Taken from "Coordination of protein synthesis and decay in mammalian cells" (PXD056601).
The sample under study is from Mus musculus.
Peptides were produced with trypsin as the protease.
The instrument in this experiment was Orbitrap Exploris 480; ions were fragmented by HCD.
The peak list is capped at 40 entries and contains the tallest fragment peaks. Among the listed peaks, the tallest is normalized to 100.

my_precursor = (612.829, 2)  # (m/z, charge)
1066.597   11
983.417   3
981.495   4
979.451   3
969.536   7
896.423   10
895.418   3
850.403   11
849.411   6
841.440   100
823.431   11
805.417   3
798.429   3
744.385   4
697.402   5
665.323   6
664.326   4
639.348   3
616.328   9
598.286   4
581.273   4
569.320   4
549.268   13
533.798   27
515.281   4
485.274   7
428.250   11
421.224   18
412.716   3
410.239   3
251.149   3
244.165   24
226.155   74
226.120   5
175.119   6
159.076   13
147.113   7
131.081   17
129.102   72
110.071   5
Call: unassigned
Neutral mass: 1223.643 Da